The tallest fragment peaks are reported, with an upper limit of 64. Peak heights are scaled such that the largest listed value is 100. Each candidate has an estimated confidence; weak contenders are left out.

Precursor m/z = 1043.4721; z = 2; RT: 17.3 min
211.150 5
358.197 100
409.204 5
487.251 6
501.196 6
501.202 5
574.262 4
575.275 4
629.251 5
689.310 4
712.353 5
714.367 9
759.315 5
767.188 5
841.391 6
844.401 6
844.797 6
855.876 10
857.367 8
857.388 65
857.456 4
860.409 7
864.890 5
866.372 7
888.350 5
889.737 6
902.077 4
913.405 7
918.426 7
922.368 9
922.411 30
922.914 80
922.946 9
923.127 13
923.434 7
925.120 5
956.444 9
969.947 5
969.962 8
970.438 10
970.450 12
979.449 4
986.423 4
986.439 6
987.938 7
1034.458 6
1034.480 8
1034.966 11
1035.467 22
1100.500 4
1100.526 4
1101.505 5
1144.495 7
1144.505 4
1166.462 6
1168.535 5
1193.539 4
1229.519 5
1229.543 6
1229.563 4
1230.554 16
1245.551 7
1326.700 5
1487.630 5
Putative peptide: LEPDKEETGTEPADSEPLE
Conf.: high
Other contenders: none found
Mods: none; Molecular formula: C87H136N20O39; Theoretical neutral mass: 2084.9274 Da; Intensity explained: 46%; Bond coverage: 11 of 18; From protein: Hypoxia up-regulated protein 1 (Hyou1, Q9JKR6); Residues: 955-973; Taxon: Mus musculus
Labelled peaks:
358.197	y3
574.262	y5
689.310	y6
712.353	b6
841.391	b7
855.876	b16-H2O^2
857.388	y8
864.890	b16^2
913.405	b17^2
922.411	y17^2
969.947	b18^2
986.439	y9
1034.458	precursor-H2O^2
1034.966	precursor-NH3^2
1035.467	precursor-NH3^2 iso1
1100.500	b10
1101.505	b10 iso1
1144.505	y11
1229.563	b11
1245.551	y12

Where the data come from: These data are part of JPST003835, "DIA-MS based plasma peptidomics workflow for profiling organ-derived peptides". Species: Mus musculus. The sample: material: pancreas; extract: endogenous peptide extract. These are peptides measured without any protease digest. The instrument in this experiment was timsTOF HT.